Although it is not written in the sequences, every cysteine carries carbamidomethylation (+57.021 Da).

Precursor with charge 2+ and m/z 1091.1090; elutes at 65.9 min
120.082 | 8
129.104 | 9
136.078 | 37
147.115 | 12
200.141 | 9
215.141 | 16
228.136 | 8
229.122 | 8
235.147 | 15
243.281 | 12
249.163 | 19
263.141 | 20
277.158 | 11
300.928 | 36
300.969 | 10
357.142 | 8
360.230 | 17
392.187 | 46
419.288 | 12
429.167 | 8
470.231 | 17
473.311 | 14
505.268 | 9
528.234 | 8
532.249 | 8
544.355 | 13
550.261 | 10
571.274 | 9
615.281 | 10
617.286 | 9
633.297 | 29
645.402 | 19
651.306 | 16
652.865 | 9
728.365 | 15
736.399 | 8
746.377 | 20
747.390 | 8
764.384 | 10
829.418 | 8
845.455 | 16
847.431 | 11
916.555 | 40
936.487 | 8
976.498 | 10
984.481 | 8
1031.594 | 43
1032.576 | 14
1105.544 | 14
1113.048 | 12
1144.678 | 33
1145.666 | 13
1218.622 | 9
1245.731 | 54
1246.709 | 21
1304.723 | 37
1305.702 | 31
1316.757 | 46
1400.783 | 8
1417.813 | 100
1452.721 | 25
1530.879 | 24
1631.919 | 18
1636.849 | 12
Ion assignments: 147.115 (y1), 360.230 (y3), 473.311 (y4), 544.355 (y5), 645.402 (y6), 916.555 (y9), 1031.594 (y10), 1144.678 (y11), 1245.731 (y12), 1316.757 (y13), 1417.813 (y14), 1530.879 (y15), 1631.919 (y16), 277.158 (b2), 392.187 (b3), 550.261 (b5), 651.306 (b6), 764.384 (b7), 936.487 (b9), 129.104 (y1-H2O), 1400.783 (y14-NH3), 532.249 (b5-H2O), 633.297 (b6-H2O), 746.377 (b7-H2O), 847.431 (b8-H2O), 249.163 (a2), 736.399 (a7), 200.141 (int. LN-CO), 215.141 (int. TI), 228.136 (int. LN), 229.122 (int. LD), 136.078 (imm(Y))
Hits: {"YLDGTTITATIDGTITALNVK": 0.90}
Share of listed intensity explained: 61%; Bond coverage: 15 of 20; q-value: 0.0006; Stretches of unproven order: Y1-L2, G4-T5, G13-I15, N19-V20

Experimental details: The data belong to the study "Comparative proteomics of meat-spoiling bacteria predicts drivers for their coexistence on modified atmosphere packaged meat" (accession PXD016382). Recorded for this sample: material: bacterial cells; medium: meat simulation medium; time: exponential growth phase. Enzymatic digestion was performed using trypsin. Instrument: Q Exactive HF-X; fragmentation: HCD.